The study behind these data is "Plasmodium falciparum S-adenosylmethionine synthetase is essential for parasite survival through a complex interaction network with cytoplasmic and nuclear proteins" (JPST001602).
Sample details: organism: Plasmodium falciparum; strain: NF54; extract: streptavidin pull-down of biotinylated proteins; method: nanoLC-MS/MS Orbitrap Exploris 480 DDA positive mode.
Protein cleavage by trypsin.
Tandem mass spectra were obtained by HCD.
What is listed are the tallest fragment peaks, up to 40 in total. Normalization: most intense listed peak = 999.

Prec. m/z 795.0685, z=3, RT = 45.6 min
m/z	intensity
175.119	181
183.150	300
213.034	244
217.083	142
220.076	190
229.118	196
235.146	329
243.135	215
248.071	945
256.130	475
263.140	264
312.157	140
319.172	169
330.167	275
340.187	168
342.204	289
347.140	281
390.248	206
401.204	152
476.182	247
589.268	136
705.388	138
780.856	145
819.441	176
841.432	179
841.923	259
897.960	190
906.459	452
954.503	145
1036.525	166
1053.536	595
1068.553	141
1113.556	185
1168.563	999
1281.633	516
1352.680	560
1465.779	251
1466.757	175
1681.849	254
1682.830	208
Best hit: SC[+57.0215]VELISELALDFSNLSDSKR
Assignment confidence: confident
PTMs: carbamidomethylation on C2 | Calculated mass: 2382.1737 Da | Mass error: +4.2 ppm | Bond coverage: 15 of 20 | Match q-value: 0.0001 | Residues the ladder does not order: S1-C2, S7-E8, L16-D18, S19-K20
Fragment ions:
175.119  y_1
390.248  y_3
705.388  y_6
819.441  y_7
906.459  y_8
1053.536  y_9
1168.563  y_10
1281.633  y_11
1352.680  y_12
1465.779  y_13
1681.849  y_15
841.432  y_15^2
897.960  y_16^2
954.503  y_17^2
1068.553  y_19^2
248.071  b_2
347.140  b_3
476.182  b_4
589.268  b_5
1036.525  y_9-NH3
220.076  a_2
217.083  SE internal
229.118  VE internal
243.135  EL internal
312.157  ISE-H2O internal
330.167  ISE internal
342.204  VEL internal
401.204  SELA internal